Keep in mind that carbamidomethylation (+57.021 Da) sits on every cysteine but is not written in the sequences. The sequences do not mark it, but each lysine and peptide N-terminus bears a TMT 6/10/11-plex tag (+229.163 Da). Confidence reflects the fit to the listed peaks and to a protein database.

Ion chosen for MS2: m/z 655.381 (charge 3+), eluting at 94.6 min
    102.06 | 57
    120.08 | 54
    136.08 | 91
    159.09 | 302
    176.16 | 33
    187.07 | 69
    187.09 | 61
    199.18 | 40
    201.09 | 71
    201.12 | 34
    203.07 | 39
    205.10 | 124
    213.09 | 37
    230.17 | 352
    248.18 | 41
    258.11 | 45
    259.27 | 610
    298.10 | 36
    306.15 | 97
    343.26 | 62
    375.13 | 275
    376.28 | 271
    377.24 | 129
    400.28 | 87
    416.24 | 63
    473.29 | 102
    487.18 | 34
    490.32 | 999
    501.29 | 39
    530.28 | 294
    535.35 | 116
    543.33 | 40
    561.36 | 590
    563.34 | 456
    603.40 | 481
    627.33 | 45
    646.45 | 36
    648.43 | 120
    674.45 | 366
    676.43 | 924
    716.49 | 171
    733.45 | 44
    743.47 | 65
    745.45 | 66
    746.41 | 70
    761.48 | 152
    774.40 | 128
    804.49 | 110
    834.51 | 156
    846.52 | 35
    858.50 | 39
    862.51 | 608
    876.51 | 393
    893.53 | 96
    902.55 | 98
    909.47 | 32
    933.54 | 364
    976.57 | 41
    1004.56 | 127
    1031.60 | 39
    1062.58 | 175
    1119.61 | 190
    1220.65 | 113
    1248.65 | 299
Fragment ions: 376.28 -> y1 +K, 490.32 -> y2 +N, 603.40 -> y3 +I, 716.49 -> y4 +L, 902.55 -> y6 +GE, 1031.60 -> y7 +E, 343.26 -> b1 +L, 400.28 -> b2 +G, 563.34 -> b3 +Y, 676.43 -> b4 +L, 862.51 -> b5 +W, 933.54 -> b6 +A, 1062.58 -> b7 +E, 1119.61 -> b8 +G, 1248.65 -> b9 +E, 473.29 -> y2-NH3, 535.35 -> a3, 648.43 -> a4, 834.51 -> a5, 1220.65 -> a9, 187.07 -> int EG, 201.09 -> int AE, 258.11 -> int AEG, 102.06 -> E immonium, 136.08 -> Y immonium, 159.09 -> W immonium, 230.17 -> cleaved tag
Ranking:
- LGYLWAEGELINK | 99%
PTMs: only the fixed ones
Monoisotopic mass: 1963.1184 Da
Protein: Uncharacterized protein YhcB (yhcB, P54586)
Species: Bacillus subtilis
Neutral mass: 1963.121 Da
Order not shown by the fragments: none

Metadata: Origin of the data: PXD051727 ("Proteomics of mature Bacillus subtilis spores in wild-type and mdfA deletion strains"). The biological material was derived from Bacillus subtilis PY79. The sample: strain: PY79; material: mature spores; extract: high pH reversed-phase peptide fraction; fraction: 5. Enzymatic digestion was performed using trypsin. Acquisition was done on Orbitrap Fusion.